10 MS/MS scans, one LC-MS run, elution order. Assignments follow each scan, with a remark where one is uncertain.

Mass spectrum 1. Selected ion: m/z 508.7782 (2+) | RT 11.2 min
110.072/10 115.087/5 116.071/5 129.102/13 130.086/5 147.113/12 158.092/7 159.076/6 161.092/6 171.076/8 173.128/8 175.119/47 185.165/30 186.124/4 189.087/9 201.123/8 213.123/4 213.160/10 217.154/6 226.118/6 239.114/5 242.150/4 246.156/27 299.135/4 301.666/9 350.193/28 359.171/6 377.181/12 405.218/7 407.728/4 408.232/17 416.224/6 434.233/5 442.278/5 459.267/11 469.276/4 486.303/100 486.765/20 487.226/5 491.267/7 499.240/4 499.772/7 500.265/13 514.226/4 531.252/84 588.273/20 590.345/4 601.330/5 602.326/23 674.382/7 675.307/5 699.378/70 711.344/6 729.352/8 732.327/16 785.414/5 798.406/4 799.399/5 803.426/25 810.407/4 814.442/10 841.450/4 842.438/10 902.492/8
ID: TGTRDPTIR
ID confidence: strong
Modifications: none
Formula: C41H73N15O15
Calculated mass: 1015.5411 Da
Protein match: Protein phosphatase 2A-associated protein (A0A0F7SIJ9)
Protein positions: 133-141
Order not shown by the fragments: T1-G2, T3-R4, P6-T7
Matched peaks: y1 175.119, y4 486.303, y5 601.330, b2 159.076, b4 416.224, b5 531.252, b7 729.352, b8 842.438, y1-NH3 158.092, y4-NH3 469.276, y7-NH3 841.450, b5-NH3 514.226, b7-H2O 711.344, a8 814.442, parent-H2O 2+ 499.772, parent-NH3 2+ 500.265

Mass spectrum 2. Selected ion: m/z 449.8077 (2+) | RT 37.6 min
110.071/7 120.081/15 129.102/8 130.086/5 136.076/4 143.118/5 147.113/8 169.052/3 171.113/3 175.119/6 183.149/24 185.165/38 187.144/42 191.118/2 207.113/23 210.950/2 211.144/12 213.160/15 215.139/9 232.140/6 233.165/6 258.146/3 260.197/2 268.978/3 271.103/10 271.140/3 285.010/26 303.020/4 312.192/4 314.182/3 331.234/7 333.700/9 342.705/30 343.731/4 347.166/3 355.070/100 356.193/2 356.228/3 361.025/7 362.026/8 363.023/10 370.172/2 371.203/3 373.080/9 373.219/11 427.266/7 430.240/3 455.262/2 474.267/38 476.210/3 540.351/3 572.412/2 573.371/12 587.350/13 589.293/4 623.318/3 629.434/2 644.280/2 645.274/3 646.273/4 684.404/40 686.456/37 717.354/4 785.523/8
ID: no peptide assigned

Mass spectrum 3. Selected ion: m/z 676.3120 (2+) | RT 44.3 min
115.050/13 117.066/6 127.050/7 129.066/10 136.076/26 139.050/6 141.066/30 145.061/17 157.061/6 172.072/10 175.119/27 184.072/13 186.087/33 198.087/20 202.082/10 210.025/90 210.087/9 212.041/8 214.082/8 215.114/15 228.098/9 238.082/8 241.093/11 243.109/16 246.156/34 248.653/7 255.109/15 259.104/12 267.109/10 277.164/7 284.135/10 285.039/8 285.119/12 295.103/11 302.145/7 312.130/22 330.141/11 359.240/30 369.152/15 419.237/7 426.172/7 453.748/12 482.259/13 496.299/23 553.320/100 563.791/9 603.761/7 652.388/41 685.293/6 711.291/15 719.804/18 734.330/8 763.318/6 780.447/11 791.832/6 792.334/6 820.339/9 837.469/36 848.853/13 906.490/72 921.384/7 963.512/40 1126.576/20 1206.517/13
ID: SMSAQIVEEDSR
ID confidence: very weak
Matched peaks: y1 175.119, y6 734.330

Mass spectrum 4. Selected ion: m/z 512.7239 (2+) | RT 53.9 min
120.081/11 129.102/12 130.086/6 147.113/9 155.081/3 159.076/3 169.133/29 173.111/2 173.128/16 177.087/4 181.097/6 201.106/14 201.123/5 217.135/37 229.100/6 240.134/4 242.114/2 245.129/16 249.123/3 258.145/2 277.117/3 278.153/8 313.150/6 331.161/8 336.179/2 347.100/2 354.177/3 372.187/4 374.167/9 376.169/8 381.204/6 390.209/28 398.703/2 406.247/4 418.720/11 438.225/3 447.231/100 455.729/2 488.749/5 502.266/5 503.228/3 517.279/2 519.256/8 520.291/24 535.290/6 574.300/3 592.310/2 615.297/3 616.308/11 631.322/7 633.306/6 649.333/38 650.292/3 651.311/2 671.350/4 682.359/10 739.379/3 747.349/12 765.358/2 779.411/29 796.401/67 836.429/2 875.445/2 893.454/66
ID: TVADC(cam)FPGSA
ID confidence: weak
Matched peaks: y2 177.087, y4 331.161, b2 201.123, y2-H2O 159.076, y4-H2O 313.150, a2 173.128, immonium F 120.081
Likely also present: LMPFEKMK [z=2] - y1 147.113, y2 278.153, y3 406.247, y4 535.290, y5 682.359, y6 779.411

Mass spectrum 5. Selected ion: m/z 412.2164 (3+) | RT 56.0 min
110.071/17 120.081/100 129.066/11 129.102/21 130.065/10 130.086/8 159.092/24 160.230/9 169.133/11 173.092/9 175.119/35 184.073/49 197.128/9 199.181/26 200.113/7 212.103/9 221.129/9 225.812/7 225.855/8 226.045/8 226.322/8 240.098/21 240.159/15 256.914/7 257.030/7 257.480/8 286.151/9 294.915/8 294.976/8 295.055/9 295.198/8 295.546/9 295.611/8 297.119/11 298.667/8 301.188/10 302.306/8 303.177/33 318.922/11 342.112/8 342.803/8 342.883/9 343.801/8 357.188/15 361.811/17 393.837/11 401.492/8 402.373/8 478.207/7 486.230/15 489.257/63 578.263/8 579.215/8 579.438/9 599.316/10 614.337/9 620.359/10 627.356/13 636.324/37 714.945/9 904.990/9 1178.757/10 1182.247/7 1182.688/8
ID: NK(gg)ELFWQR
ID confidence: strong
Modifications: a diglycine remnant of ubiquitin on K2
Formula: C56H83N17O15
Calculated mass: 1233.6255 Da
Protein match: Multidrug resistance-associated abc transporter (A0A0F7SSN3)
Protein positions: 599-606
Order not shown by the fragments: N1-K2
Matched peaks: y1 175.119, y2 303.177, y3 489.257, y4 636.324, b2 357.188, b3 486.230, b4 599.316, y2-NH3 286.151, immonium F 120.081, immonium W 159.092

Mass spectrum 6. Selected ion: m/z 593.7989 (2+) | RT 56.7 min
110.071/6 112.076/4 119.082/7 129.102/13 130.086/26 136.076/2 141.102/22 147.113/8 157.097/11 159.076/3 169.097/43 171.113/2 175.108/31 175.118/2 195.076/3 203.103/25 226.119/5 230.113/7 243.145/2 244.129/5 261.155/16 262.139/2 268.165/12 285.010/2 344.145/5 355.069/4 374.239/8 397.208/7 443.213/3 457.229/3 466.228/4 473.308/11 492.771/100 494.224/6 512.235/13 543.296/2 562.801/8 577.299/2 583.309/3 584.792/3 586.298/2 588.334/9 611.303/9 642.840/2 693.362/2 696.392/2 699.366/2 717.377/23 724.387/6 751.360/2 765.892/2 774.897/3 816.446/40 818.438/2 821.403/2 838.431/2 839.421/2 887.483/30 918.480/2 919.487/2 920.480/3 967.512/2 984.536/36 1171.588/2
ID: unassigned
Several fragments fit a peptide of similar m/z: TTPAVEDVLNK [z=2] - y1 147.113, b2 203.103, y2 261.155, y3 374.239, y4 473.308, y5 588.334, y6 717.377, y7 816.446, y8 887.483, y9 984.536

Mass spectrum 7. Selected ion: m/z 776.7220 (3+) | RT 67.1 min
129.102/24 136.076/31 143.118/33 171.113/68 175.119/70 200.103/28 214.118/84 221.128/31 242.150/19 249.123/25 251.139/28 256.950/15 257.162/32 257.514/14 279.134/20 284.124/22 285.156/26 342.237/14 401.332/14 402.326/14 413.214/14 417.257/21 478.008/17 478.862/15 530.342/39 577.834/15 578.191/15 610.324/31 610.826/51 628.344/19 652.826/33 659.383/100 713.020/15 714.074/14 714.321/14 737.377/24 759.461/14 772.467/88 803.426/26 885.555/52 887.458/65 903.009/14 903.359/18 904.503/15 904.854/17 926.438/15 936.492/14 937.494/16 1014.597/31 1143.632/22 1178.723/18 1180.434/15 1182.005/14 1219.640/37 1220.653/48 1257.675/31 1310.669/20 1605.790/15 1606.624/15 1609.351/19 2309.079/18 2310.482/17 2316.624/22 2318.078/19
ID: GGVAQTDAEGNANEELIELK(gg)R
ID confidence: very strong
Modifications: a diglycine remnant of ubiquitin on K20
Formula: C95H158N30O38
Calculated mass: 2327.1353 Da
Protein match: BTB/POZ fold (A0A0F7SH09)
Protein positions: 155-175
Order not shown by the fragments: G1-V3, T6-A12
Matched peaks: y1 175.119, y2 417.257, y3 530.342, y4 659.383, y5 772.467, y6 885.555, y7 1014.597, y8 1143.632, y9 1257.675, b3 214.118, b4 285.156, b5 413.214, y3-NH3 2+ 257.162

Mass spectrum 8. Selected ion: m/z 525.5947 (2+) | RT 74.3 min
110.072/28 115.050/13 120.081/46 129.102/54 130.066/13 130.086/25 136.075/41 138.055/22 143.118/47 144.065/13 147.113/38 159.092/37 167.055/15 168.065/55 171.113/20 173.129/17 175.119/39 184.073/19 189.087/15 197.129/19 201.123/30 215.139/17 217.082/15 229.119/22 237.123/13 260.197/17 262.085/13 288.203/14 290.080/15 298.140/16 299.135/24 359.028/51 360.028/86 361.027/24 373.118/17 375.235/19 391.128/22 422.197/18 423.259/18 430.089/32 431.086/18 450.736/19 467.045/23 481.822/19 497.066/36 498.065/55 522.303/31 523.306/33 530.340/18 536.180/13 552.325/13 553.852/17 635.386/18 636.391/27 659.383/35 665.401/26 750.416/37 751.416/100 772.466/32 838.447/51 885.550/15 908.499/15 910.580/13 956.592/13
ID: no peptide assigned
Several fragments fit a peptide of similar m/z: GGPSDIFSLR [z=2] - b2 115.050, y1 175.119, y2 288.203, b4 299.135, y3 375.235, y4 522.303, y5 635.386, y6 750.416

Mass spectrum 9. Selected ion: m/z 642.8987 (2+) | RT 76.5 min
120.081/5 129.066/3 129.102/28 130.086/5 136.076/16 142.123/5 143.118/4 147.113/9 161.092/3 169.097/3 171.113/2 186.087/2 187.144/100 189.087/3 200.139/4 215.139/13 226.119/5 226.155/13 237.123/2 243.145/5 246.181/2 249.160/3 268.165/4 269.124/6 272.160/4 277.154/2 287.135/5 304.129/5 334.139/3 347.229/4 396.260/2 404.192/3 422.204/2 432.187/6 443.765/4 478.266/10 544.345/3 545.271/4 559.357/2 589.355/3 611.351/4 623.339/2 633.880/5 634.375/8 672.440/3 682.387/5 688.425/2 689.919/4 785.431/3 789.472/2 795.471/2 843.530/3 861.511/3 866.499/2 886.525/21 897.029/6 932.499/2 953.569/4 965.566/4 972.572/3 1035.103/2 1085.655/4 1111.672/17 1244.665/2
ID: AKLESLVGGLVAK
ID confidence: moderate
Matched peaks: y1 147.113, y6 544.345, y9 843.530, y10 972.572, y11 1085.655, b2 200.139, y1-H2O 129.102, y1-NH3 130.086

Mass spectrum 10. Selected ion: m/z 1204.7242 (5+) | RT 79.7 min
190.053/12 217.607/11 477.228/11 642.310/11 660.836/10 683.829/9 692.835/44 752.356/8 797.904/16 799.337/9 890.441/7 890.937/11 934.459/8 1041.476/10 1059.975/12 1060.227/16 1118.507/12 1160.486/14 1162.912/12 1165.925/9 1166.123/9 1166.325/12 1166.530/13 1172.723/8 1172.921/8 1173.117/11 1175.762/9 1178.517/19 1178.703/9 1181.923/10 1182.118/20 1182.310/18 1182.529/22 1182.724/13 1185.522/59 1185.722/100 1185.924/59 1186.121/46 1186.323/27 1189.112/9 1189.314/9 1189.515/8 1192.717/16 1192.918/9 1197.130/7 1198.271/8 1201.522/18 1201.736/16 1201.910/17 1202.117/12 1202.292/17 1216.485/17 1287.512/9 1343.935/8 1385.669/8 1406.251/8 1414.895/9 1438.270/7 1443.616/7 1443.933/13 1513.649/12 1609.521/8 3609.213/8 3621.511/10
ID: not identified

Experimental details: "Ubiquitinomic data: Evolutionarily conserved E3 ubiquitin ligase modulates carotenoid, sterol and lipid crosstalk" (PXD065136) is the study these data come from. Sample origin: Phaffia rhodozyma. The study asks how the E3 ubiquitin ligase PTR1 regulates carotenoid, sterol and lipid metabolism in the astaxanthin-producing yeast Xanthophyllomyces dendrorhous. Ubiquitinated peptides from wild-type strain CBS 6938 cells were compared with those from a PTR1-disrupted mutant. Protease: trypsin. These are HCD spectra acquired on Q Exactive HF-X.